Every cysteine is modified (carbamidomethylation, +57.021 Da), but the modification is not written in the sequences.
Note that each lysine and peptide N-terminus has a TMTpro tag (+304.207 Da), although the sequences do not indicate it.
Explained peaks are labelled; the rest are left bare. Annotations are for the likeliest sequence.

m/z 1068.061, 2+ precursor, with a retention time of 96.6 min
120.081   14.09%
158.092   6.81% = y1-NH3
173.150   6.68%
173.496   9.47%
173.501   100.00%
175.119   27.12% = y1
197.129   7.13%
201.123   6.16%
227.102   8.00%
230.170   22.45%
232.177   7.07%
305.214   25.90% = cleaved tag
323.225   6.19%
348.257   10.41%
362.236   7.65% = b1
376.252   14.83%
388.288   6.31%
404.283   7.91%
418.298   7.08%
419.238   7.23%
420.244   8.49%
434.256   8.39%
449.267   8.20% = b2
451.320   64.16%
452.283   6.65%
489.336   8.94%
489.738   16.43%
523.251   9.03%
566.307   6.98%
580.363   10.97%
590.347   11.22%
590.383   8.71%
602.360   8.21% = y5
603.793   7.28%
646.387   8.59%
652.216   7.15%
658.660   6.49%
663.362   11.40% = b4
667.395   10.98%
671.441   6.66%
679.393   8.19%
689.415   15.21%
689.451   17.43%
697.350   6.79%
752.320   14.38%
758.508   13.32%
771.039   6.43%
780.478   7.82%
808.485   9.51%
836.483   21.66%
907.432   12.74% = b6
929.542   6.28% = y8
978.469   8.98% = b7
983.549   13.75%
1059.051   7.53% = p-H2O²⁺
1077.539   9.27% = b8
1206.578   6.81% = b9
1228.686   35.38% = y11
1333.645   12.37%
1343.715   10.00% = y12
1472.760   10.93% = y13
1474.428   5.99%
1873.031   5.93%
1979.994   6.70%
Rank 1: GSVDEDAVEVVELLNSR 0.99
Modified residues: only the fixed ones | Formula: C84[13C]7H152N22[15N]2O34 | Calculated mass: 2134.1078 Da | Matched intensity: 25% | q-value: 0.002 | Source protein: tRNA wybutosine-synthesizing protein 3 homolog (Tyw3, D3ZHR8) | Location: 59-75 | Observed mass: 2134.107 Da | Order taken from the database: V3-D4, V10-E12, L13-S16

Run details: Source species: Rattus norvegicus. Conditions of this sample: material: whole brain. Proteins were proteolysed with trypsin. Instrument: Orbitrap Fusion, HCD.